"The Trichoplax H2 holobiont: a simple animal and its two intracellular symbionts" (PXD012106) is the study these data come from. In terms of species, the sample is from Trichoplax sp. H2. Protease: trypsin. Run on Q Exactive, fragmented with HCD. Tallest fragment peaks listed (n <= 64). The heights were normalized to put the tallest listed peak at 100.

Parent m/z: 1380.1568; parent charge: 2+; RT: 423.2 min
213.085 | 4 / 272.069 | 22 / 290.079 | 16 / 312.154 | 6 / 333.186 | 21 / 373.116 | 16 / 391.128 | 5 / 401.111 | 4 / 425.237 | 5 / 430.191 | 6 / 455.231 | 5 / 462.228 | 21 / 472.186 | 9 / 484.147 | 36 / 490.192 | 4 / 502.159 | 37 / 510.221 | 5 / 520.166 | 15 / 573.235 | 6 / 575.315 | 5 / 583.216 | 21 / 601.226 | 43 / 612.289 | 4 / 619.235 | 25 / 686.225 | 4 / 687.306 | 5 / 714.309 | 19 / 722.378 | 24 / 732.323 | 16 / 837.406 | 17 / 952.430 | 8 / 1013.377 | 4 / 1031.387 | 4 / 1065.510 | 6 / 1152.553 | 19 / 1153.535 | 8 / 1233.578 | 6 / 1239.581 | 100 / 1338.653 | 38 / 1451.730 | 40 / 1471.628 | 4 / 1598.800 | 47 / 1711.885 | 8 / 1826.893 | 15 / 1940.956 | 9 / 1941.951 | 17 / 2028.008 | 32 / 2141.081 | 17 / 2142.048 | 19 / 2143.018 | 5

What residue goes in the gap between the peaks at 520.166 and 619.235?
The observed gap, 99.069, agrees with the residue mass of valine (V), 99.068.

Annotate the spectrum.
b2-H2O 272.069
b2 290.079
y3 333.186
a3 391.128
b3-H2O 401.111
ISND internal 430.191
y4 462.228
C[Carbamidomethyl]ETV internal 490.192
b4-H2O 502.159
b4 520.166
y5 575.315
b5-H2O 601.226
b5 619.235
b6-H2O 714.309
y6 722.378
b6 732.323
y7 837.406
y8 952.430
b9-NH3 1031.387
y9 1065.510
y10 1152.553
y11 1239.581
y12 1338.653
y13 1451.730
y14 1598.800
y15 1711.885
y16 1826.893
y17 1940.956
y17 iso1 1941.951
y18 2028.008
y19 2141.081

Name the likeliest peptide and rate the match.
EC[Carbamidomethyl]ETVISNDIFLVSSLDDFIESAR 0.99

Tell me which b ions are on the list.
b2, b4, b5 and b6.

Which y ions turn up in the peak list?
y3, y4, y5, y6, y7, y8, y9, y10, y11, y12, y13, y14, y15, y16, y17, y18 and y19.

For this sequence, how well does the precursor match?
m/z calculated: 1380.1576. Resulting error: -0.6 ppm.

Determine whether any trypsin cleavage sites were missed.
No.